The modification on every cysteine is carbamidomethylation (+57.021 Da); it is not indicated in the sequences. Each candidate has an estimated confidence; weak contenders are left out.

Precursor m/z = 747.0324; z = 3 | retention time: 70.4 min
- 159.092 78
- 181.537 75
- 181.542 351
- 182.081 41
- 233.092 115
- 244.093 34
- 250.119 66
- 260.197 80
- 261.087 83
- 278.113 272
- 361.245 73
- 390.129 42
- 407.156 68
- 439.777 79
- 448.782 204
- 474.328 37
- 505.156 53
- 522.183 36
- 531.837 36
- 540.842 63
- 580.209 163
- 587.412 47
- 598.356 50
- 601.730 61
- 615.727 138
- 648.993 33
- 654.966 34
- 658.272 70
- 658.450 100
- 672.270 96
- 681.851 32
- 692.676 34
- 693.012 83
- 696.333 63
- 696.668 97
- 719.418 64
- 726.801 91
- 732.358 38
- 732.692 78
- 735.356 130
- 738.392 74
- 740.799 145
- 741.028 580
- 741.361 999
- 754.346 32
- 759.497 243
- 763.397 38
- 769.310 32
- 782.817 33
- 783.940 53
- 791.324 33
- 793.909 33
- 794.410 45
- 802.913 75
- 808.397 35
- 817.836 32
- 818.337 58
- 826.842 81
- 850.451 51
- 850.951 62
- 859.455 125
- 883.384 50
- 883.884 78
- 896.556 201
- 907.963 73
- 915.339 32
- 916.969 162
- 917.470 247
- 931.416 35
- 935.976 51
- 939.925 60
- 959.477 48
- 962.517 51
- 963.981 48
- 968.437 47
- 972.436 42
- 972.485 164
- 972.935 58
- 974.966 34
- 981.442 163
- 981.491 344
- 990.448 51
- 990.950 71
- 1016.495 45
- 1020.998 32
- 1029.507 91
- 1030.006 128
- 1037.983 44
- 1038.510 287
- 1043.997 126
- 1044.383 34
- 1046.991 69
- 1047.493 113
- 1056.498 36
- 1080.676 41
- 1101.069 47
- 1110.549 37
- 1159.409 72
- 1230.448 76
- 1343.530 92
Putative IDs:
- YNEDLELEDAIHTAILTLK plus a calcium ion in place of two protons (+37.947 Da), site not determined, probable, 90%
Protein match: Proteasome subunit alpha type-2 (PSMA2, P25787)
Precursor neutral mass: 2238.075 Da
What each peak is: [(244.093, "int(NE)"), (250.119, "a2"), (260.197, "y2"), (261.087, "b2-NH3"), (278.113, "b2"), (361.245, "y3"), (390.129, "b3-NH3"), (407.156, "b3"), (439.777, "y8-H2O++"), (448.782, "y8++"), (474.328, "y4"), (505.156, "b4-NH3"), (522.183, "b4"), (531.837, "y10-H2O++"), (540.842, "y10++"), (587.412, "y5"), (598.356, "y11++"), (658.450, "y6"), (692.676, "y18+++"), (693.012, "y18+++ isotope"), (719.418, "y13++"), (740.799, "b12++"), (741.028, "precursor-H2O+++"), (741.361, "precursor-NH3+++"), (759.497, "y7"), (791.324, "b13++"), (793.909, "y14-H2O++"), (794.410, "y14-H2O++ isotope"), (802.913, "y14++"), (817.836, "b14-H2O++"), (818.337, "b14-H2O++ isotope"), (826.842, "b14++"), (850.451, "y15-H2O++"), (850.951, "y15-H2O++ isotope"), (859.455, "y15++"), (883.384, "b15++"), (883.884, "b15++ isotope"), (896.556, "y8"), (907.963, "y16-H2O++"), (915.339, "b7"), (916.969, "y16++"), (917.470, "y16++ isotope"), (931.416, "b16-NH3++"), (939.925, "b16++"), (972.485, "y17-H2O++"), (981.442, "b17-H2O++"), (981.491, "y17++"), (990.448, "b17++"), (990.950, "b17++ isotope"), (1029.507, "y18-H2O++"), (1030.006, "y18-NH3++"), (1037.983, "b18-H2O++"), (1038.510, "y18++"), (1044.383, "b8"), (1046.991, "b18++"), (1047.493, "b18++ isotope"), (1080.676, "y10"), (1159.409, "b9"), (1230.448, "b10"), (1343.530, "b11")]

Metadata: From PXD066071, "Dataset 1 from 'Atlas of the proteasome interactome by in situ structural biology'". The sample is from Homo sapiens. Cells crosslinked with SDA and UV, streptavidin pull-down, TEV elution, digestion; peptides fractionated by size exclusion (Superdex 30) then SCX; Orbitrap Eclipse, BoxCar acquisition, optional FAIMS. Conditions of this sample: treatment: in situ SDA crosslinking with UV; fraction: SEC fraction 7. Protein digestion was performed with trypsin. Tandem mass spectra were obtained on Orbitrap Eclipse.